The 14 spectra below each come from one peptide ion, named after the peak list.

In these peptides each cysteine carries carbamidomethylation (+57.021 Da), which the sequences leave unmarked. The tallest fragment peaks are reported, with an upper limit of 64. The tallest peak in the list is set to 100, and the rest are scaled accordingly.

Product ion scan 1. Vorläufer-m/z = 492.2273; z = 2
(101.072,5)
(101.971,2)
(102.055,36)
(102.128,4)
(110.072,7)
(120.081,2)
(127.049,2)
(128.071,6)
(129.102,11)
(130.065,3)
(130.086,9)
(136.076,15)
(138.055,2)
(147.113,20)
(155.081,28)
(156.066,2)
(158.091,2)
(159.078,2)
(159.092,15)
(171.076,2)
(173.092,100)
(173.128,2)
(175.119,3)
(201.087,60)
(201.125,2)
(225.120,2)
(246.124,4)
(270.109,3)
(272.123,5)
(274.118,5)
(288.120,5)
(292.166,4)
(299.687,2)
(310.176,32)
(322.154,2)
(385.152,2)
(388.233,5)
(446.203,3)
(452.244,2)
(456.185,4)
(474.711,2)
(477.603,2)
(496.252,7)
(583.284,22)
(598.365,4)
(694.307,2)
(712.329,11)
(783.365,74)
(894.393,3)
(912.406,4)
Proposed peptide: AEAESWYK 0.99
Formula: C45H62N10O15
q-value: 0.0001
Neutral mass: 982.440 Da
Residues whose order the peaks leave open: none
Peaks accounted for: a2 = 173.092; y6 = 783.365; b2 = 201.087; imm(E) = 102.055; y2 = 310.176; y4 = 583.284; y1 = 147.113; imm(Y) = 136.076; imm(W) = 159.092; y1-H2O = 129.102; y5 = 712.329; y1-NH3 = 130.086; y3 = 496.252; b3 = 272.123; int(AES) = 288.120; int(SW) = 274.118; y2-H2O = 292.166; int(SW-CO) = 246.124; y7 = 912.406; y7-H2O = 894.393; int(AES-H2O) = 270.109

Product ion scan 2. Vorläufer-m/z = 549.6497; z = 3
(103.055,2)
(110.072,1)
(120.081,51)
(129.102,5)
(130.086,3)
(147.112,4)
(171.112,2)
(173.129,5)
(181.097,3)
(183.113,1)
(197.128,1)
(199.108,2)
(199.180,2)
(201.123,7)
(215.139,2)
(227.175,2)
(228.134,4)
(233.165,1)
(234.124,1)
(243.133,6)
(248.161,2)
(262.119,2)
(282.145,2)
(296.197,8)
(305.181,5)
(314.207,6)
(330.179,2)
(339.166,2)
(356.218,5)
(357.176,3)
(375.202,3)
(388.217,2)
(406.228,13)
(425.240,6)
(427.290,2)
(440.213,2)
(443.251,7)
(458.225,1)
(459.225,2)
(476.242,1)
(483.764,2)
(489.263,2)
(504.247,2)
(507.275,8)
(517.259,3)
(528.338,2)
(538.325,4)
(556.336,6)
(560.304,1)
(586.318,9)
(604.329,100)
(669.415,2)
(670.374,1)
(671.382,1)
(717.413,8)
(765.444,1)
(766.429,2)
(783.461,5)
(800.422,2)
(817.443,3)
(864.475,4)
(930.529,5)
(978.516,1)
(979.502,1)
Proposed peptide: ISLLELNFLPTTGTK 0.99
Formula: C76H127N17O23
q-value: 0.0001
Neutral mass: 1645.927 Da
Residues whose order the peaks leave open: I1-S2
Peaks accounted for: y6 = 604.329; imm(F) = 120.081; y4 = 406.228; y6-H2O = 586.318; y5 = 507.275; b3-H2O = 296.197; y7 = 717.413; b2 = 201.123; int(SLLE) = 443.251; int(LE) = 243.133; b5 = 556.336; b3 = 314.207; b7 = 783.461; y3 = 305.181; a2 = 173.129; int(LLE) = 356.218; y1-H2O = 129.102; b8 = 930.529; int(LN) = 228.134; y8 = 864.475; b5-H2O = 538.325; y1 = 147.112; int(LNF) = 375.202; int(ELN) = 357.176; y1-NH3 = 130.086; int(PT-H2O) = 181.097; int(ELN-H2O) = 339.166; int(LL-CO) = 199.180; int(LL) = 227.175; int(PT-CO) = 171.112; int(PT) = 199.108; b4 = 427.290; y2 = 248.161; b6 = 669.415; a5 = 528.338; int(NF) = 262.119; b7-NH3 = 766.429; y5-H2O = 489.263; int(LE-CO) = 215.139; int(ELNF) = 504.247; y4-H2O = 388.217; int(NF-CO) = 234.124; int(PTTGT) = 458.225; b2-H2O = 183.113; y9 = 978.516; b7-H2O = 765.444

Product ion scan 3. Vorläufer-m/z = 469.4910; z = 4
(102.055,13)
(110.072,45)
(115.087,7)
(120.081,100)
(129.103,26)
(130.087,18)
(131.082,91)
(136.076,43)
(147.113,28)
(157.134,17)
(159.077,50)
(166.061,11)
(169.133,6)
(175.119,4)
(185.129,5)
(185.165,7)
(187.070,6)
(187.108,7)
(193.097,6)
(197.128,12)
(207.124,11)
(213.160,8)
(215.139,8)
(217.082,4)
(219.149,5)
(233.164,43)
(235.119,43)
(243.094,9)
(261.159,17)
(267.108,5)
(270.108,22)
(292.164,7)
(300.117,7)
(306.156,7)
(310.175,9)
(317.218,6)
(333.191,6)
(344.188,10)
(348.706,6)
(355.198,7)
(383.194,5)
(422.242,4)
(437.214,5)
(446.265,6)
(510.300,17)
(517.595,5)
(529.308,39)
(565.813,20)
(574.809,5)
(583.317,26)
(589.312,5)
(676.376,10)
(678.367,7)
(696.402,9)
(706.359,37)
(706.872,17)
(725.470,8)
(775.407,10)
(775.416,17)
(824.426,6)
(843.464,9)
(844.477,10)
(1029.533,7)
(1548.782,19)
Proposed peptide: SAAPHPGDIGEFIHEGLK 0.99
Formula: C84H127N23O26
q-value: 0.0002
Neutral mass: 1873.935 Da
Residues whose order the peaks leave open: S1-A2, A3-P4, P6-I9, G10-E11, G16-L17
Peaks accounted for: imm(F) = 120.081; a2 = 131.082; b2 = 159.077; imm(H) = 110.072; int(FI-CO) = 233.164; int(PH) = 235.119; y13++ = 706.359; y1 = 147.113; y5 = 583.317; y1-H2O = 129.103; int(PGD) = 270.108; y14 = 1548.782; y1-NH3 = 130.087; int(FI) = 261.159; imm(E) = 102.055; int(PH-CO) = 207.124; y6 = 696.402; y7 = 843.464; y5++ = 292.164; y9 = 1029.533; int(APH) = 306.156; y3 = 317.218; y4 = 446.265; y6++ = 348.706; int(GE) = 187.070; int(IHEG) = 437.214; int(PGDI) = 383.194; int(HE) = 267.108; y7++ = 422.242

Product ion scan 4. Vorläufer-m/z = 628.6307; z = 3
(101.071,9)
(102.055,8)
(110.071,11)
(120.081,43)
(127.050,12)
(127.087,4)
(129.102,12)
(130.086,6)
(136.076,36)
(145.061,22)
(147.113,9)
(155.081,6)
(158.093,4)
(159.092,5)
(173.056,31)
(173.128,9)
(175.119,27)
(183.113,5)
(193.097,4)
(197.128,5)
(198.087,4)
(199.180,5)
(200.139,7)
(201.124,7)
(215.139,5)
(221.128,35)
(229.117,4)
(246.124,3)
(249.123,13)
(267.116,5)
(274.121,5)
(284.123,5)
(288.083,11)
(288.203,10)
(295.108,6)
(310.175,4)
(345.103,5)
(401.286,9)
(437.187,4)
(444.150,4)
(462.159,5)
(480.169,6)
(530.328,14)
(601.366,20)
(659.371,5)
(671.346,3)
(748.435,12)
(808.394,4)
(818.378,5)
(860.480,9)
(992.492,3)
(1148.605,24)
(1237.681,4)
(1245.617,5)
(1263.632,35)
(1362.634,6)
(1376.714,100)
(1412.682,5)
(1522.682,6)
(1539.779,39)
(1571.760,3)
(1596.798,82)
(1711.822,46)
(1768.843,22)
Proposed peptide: TFLCYLVDHGGEGLM[+15.9949]R 0.90
Formula: C82H126N22O25S2
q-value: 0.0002
Neutral mass: 1882.870 Da
Residues whose order the peaks leave open: T1-F2, Y5-M15
Peaks accounted for: imm(F) = 120.081; imm(Y) = 136.076; a2 = 221.128; y1 = 175.119; b2 = 249.123; imm(H) = 110.071; imm(E) = 102.055; y12 = 1362.634; y13 = 1522.682; y14++ = 818.378; int(LCY) = 437.187; y1-NH3 = 158.093; y7-CH4SO = 671.346; y14-CH4SO = 1571.760

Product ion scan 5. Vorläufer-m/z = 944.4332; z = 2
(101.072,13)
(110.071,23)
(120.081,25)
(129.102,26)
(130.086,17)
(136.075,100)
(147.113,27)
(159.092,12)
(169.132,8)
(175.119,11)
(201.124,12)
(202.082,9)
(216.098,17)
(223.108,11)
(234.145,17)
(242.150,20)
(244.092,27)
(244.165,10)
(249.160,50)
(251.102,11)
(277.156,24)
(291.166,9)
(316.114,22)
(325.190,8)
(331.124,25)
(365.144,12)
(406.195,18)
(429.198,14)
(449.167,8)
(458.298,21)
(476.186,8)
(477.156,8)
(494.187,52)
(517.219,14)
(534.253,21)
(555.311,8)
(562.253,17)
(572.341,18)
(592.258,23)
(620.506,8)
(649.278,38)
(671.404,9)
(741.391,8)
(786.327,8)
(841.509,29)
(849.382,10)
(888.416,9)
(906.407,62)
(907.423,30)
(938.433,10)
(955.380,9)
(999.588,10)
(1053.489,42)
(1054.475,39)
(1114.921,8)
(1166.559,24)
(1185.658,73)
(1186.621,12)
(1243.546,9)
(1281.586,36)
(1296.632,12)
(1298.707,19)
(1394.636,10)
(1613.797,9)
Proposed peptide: YSNEIDLFGSIDQDGSK 0.99
Formula: C81H122N20O32
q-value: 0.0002
Neutral mass: 1886.852 Da
Residues whose order the peaks leave open: Y1-S2, S10-I11
Peaks accounted for: imm(Y) = 136.075; y9 = 906.407; b4 = 494.187; y10 = 1053.489; y6 = 649.278; y12 = 1281.586; int(NE) = 244.092; y1 = 147.113; y1-H2O = 129.102; imm(F) = 120.081; int(SNE) = 331.124; y11 = 1166.559; y5 = 534.253; y4 = 406.195; y2 = 234.145; int(NE-CO) = 216.098; y1-NH3 = 130.086; y5-NH3 = 517.219; imm(Q) = 101.072; b3 = 365.144; int(SI) = 201.124; b2 = 251.102; a2 = 223.108; y8 = 849.382; int(SN) = 202.082; y3 = 291.166; y9-H2O = 888.416; b4-NH3 = 477.156; b4-H2O = 476.186

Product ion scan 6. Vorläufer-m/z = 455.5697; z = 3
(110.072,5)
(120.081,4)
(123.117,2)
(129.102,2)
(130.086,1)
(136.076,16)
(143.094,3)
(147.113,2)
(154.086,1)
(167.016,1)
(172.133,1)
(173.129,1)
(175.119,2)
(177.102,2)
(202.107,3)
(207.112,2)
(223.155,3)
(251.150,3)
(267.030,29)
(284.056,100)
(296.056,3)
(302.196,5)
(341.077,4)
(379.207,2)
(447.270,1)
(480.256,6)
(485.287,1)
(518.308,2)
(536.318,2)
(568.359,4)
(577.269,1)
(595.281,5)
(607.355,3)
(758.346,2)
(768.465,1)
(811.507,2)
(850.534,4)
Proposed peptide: HILTAAYDTGFR 0.99
Formula: C62H93N17O18
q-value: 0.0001
Neutral mass: 1363.687 Da
Residues whose order the peaks leave open: H1-I2, L3-A5, G10-F11
Peaks accounted for: imm(Y) = 136.076; y4 = 480.256; y5 = 595.281; imm(H) = 110.072; imm(F) = 120.081; b2 = 251.150; b6 = 607.355; a2 = 223.155; y3 = 379.207; y1 = 175.119; b5 = 536.318; b5-H2O = 518.308; y6 = 758.346; y5-H2O = 577.269; b4-H2O = 447.270

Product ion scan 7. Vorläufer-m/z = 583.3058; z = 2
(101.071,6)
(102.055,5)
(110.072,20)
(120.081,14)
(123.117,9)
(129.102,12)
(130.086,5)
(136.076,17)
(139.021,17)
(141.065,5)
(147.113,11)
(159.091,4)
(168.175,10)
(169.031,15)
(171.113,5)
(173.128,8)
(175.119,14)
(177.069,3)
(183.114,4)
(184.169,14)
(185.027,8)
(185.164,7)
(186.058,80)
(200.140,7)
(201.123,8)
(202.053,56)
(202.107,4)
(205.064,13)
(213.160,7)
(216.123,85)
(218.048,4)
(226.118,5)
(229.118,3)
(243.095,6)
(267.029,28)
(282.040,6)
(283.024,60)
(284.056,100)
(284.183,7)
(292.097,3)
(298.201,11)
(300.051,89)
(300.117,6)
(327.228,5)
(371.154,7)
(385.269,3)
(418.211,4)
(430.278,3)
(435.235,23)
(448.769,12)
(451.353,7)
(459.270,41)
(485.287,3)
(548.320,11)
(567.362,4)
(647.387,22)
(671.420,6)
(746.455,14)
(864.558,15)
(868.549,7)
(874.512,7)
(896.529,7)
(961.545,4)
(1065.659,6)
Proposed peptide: M[+15.9949]GSQVVIPYR 0.90
Formula: C51H84N14O15S
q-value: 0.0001
Neutral mass: 1164.597 Da
Residues whose order the peaks leave open: M1-G2, P8-Y9
Peaks accounted for: y3 = 435.235; y5 = 647.387; imm(Y) = 136.076; y1 = 175.119; y6 = 746.455; b2 = 205.064; y4 = 548.320; y7 = 874.512; imm(Q) = 101.071; b2-CH4SO = 141.065; y3-NH3 = 418.211; y8 = 961.545; b3 = 292.097; a2 = 177.069

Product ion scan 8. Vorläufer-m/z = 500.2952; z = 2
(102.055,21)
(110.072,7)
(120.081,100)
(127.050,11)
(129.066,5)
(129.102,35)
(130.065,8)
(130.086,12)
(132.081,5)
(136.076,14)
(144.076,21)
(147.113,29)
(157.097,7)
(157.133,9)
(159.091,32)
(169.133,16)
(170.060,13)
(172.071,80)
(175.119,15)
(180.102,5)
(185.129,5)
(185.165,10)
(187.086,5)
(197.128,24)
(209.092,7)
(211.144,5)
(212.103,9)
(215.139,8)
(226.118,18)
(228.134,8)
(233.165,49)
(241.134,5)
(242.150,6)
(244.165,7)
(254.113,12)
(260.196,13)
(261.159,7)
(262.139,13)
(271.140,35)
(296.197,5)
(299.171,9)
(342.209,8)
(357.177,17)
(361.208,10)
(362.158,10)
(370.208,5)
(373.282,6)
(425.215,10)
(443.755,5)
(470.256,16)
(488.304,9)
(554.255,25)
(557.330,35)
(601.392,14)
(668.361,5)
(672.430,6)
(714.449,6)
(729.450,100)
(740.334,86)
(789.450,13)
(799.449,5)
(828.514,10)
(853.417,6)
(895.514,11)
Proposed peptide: NGVGALDLLK 0.99
Formula: C44H78N12O14
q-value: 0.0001
Neutral mass: 998.576 Da
Residues whose order the peaks leave open: N1-G2
Peaks accounted for: y7 = 729.450; b2 = 172.071; y1-H2O = 129.102; b3 = 271.140; y1 = 147.113; a2 = 144.076; int(GALD) = 357.177; y5 = 601.392; y2 = 260.196; b3-NH3 = 254.113; y1-NH3 = 130.086; y8 = 828.514; y4 = 488.304; int(VGA) = 228.134; y6 = 672.430; y3 = 373.282; int(GAL) = 242.150

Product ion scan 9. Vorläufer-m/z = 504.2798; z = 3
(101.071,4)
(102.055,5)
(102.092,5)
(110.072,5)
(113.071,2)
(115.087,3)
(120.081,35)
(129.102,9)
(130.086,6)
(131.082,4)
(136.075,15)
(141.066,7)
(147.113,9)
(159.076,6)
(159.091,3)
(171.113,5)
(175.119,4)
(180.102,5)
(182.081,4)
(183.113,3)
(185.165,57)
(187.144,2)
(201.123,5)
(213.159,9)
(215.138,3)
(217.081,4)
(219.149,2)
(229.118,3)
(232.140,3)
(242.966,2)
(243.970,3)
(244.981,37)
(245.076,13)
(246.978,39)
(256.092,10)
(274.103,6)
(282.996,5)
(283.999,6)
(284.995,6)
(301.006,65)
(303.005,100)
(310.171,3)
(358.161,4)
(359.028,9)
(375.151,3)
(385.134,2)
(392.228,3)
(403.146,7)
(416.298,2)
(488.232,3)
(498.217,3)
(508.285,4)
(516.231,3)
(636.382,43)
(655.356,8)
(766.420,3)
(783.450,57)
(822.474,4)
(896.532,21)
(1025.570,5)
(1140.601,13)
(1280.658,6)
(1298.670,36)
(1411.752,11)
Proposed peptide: VLGTDELFGYLRK 0.99
Formula: C70H111N17O20
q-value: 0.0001
Neutral mass: 1509.818 Da
Residues whose order the peaks leave open: G3-T4, G9-Y10, L11-R12
Peaks accounted for: y6 = 783.450; a2 = 185.165; y5 = 636.382; y11 = 1298.670; imm(F) = 120.081; y7 = 896.532; imm(Y) = 136.075; y9 = 1140.601; int(DE) = 245.076; y12 = 1411.752; int(GTD-H2O) = 256.092; b2 = 213.159; y1 = 147.113; y1-H2O = 129.102; int(GTDE) = 403.146; int(GT-H2O) = 141.066; int(GTD) = 274.103; int(GT) = 159.076; y11-H2O = 1280.658; y1-NH3 = 130.086; y8 = 1025.570; imm(E) = 102.055; int(LG) = 171.113; int(GT-CO) = 131.082; int(TD) = 217.081; int(DEL) = 358.161; y6-NH3 = 766.420; y6++ = 392.228; y3 = 416.298

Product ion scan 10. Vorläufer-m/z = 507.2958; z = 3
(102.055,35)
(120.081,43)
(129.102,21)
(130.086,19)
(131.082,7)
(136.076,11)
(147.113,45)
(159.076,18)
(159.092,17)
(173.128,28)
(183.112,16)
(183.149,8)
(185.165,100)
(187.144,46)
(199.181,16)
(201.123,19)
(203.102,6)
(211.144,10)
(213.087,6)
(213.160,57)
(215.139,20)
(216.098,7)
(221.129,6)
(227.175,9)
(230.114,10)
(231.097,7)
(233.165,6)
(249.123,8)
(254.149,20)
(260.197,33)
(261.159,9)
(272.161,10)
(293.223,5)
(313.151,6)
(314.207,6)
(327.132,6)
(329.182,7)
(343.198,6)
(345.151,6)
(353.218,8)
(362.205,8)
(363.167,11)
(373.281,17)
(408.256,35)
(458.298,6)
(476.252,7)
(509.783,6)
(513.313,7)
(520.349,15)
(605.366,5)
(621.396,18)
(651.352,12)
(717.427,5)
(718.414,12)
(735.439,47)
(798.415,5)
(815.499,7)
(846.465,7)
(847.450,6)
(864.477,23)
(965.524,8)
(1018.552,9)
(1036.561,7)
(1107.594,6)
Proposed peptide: VLLSAATENTFLLK 0.99
Formula: C70H118N16O21
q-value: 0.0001
Neutral mass: 1518.866 Da
Residues whose order the peaks leave open: V1-L2, L3-S4
Peaks accounted for: a2 = 185.165; b2 = 213.160; y6 = 735.439; y3++ = 187.144; y1 = 147.113; imm(F) = 120.081; imm(E) = 102.055; y2 = 260.197; int(LS-CO) = 173.128; y7 = 864.477; y1-H2O = 129.102; int(LSA-H2O) = 254.149; int(LS) = 201.123; y1-NH3 = 130.086; y5 = 621.396; int(SA) = 159.076; y3 = 373.281; int(LL-CO) = 199.181; int(LS-H2O) = 183.112; y4 = 520.349; y6-NH3 = 718.414; int(NTF) = 363.167; int(LSA) = 272.161; int(SAA) = 230.114; int(LL) = 227.175; int(FL) = 261.159; y9-H2O = 1018.552; int(TF) = 249.123; int(TFL) = 362.205; y8 = 965.524; int(TE) = 231.097; int(SA-CO) = 131.082; int(NT) = 216.098; y9 = 1036.561; int(NTFL) = 476.252; y7-H2O = 846.465; int(TE-CO) = 203.102; y7-NH3 = 847.450; int(FL-CO) = 233.165; y9-H2O++ = 509.783; int(TE-H2O) = 213.087; int(TF-CO) = 221.129; y10 = 1107.594; int(LSAA) = 343.198; int(LLS) = 314.207; y6-H2O = 717.427

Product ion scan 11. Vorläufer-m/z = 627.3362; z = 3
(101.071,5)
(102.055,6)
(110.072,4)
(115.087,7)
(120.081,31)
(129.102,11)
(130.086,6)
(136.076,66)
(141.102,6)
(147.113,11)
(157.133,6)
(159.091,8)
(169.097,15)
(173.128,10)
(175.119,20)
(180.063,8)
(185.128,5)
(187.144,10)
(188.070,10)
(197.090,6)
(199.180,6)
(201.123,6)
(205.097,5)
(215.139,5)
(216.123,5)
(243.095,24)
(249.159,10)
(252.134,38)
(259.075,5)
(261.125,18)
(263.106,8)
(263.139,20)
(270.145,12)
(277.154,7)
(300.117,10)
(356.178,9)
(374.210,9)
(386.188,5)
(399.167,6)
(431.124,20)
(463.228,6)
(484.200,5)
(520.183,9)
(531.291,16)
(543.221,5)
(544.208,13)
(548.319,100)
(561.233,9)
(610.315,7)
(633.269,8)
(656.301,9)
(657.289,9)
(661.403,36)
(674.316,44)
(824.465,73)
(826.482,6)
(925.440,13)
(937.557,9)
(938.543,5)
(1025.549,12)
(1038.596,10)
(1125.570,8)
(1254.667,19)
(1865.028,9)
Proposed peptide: QM[+15.9949]GDLLPATLYIPYLR 0.99
Formula: C87H138N20O24S
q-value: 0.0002
Neutral mass: 1878.987 Da
Residues whose order the peaks leave open: Q1-L5, P7-A8, P13-L15
Peaks accounted for: y4 = 548.319; y6 = 824.465; imm(Y) = 136.076; b6 = 674.316; int(PAT-H2O) = 252.134; y5 = 661.403; y1 = 175.119; b4-NH3 = 431.124; int(PY) = 261.125; y4-NH3 = 531.291; int(PA) = 169.097; b9-H2O = 925.440; b5-NH3 = 544.208; int(PAT) = 270.145; int(TL-CO) = 187.144; int(LY-CO) = 249.159; y8 = 1038.596; b6-H2O = 656.301; b5 = 561.233; y7 = 937.557; b6-NH3 = 657.289; b6-CH4SO = 610.315; int(LY) = 277.154; int(PA-CO) = 141.102; b5-H2O = 543.221; a1 = 101.071; int(TL) = 215.139; b2-NH3 = 259.075

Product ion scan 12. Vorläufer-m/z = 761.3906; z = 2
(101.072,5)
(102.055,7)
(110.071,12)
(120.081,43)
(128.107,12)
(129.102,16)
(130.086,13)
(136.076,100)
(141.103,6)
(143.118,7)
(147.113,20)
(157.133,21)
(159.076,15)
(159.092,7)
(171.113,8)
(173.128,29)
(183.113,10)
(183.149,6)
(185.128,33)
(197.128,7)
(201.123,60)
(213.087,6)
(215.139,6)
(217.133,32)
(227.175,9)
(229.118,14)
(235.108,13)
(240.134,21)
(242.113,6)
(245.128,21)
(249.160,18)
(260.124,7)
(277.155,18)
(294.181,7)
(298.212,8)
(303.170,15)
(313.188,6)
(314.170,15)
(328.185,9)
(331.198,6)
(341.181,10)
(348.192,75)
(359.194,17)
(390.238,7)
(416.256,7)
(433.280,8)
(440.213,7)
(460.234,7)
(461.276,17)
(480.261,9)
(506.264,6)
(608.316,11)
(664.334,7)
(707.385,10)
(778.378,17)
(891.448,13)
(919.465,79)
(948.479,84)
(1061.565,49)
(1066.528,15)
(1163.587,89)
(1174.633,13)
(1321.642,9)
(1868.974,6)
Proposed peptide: VTGTPFPDVQWFK 0.99
Formula: C74H104N16O19
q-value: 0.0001
Neutral mass: 1520.767 Da
Residues whose order the peaks leave open: V1-T2, G3-T4, P7-D8
Peaks accounted for: y9 = 1163.587; y7 = 919.465; b2 = 201.123; imm(F) = 120.081; a2 = 173.128; b3-H2O = 240.134; y1 = 147.113; y2-NH3 = 277.155; b4 = 359.194; y1-H2O = 129.102; y8 = 1066.528; y1-NH3 = 130.086; y4 = 608.316; b2-H2O = 183.113; y5 = 707.385; b4-H2O = 341.181; y11 = 1321.642; y3 = 480.261; y7++ = 460.234; y2 = 294.181; imm(W) = 159.092; int(PDVQ) = 440.213; int(TGT) = 260.124; int(TGT-H2O) = 242.113; a4 = 331.198; imm(Q) = 101.072

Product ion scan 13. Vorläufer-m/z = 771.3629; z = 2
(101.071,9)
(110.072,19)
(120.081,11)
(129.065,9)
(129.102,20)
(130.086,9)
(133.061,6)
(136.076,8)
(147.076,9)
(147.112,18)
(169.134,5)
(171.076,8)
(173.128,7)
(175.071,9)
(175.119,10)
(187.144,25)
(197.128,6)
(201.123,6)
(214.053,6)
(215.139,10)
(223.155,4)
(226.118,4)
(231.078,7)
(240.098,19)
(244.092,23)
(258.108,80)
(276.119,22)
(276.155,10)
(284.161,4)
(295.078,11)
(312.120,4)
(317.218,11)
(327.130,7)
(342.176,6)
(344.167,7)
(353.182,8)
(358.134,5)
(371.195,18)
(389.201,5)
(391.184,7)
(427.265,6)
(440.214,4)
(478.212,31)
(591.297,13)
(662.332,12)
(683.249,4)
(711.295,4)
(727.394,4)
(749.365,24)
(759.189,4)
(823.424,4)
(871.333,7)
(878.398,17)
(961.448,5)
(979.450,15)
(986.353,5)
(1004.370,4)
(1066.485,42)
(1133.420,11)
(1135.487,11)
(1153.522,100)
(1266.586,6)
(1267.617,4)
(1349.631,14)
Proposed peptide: SSTLSSTESAISDEK 0.99
Formula: C61H104N16O30
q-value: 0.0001
Neutral mass: 1540.711 Da
Residues whose order the peaks leave open: none
Peaks accounted for: y11 = 1153.522; b3-H2O = 258.108; y10 = 1066.485; y4 = 478.212; int(TL-CO) = 187.144; y7 = 749.365; b3 = 276.119; y1-H2O = 129.102; y1 = 147.112; b4-H2O = 371.195; y8 = 878.398; y9 = 979.450; y13-H2O = 1349.631; y5 = 591.297; y6 = 662.332; int(TL) = 215.139; y2 = 276.155; a2 = 147.076; b2 = 175.071; y1-NH3 = 130.086; int(LS-CO) = 173.128; y3 = 391.184; int(TL-H2O) = 197.128; int(LS) = 201.123; y9-H2O = 961.448; b4 = 389.201

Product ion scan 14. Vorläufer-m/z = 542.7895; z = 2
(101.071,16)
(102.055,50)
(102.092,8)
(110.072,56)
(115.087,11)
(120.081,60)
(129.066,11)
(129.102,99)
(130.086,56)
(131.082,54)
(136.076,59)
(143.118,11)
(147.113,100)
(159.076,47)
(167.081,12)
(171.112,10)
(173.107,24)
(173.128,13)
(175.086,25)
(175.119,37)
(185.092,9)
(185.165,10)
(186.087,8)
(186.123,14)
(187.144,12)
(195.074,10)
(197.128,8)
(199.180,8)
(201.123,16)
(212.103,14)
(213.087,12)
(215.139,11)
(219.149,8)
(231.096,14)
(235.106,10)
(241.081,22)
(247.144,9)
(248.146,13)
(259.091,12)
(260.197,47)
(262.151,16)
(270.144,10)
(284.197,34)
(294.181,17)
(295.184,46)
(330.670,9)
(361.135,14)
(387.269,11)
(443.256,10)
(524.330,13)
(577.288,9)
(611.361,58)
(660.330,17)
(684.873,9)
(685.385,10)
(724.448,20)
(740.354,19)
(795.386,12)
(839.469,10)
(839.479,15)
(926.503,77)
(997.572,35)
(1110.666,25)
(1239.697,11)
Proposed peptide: SASDISHLVR 0.99
Formula: C45H77N15O16
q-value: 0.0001
Neutral mass: 1083.564 Da
Residues whose order the peaks leave open: S1-A2, L8-V9
Peaks accounted for: y8 = 926.503; y5 = 611.361; imm(H) = 110.072; a2 = 131.082; b2 = 159.076; y1 = 175.119; y6 = 724.448; b4 = 361.135; y4 = 524.330; y3 = 387.269; y7 = 839.469

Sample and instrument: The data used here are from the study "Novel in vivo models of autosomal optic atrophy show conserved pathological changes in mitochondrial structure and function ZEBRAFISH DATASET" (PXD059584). Source organism: Danio rerio. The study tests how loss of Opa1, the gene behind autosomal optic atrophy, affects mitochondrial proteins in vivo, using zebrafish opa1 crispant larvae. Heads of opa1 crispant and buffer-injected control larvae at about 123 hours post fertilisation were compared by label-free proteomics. 25 larval heads lysed in LYSE buffer with beads and sonication; iST kit (PreOmics) digestion; C18 nano-LC (Ultimate 3000 RSLCnano) on Q Exactive, HCD; MaxQuant label-free quantification. The proteins were cleaved with trypsin. For these measurements the instrument was Q Exactive. Processing: isotope clusters collapsed and converted to charge 1; other peaks left as measured.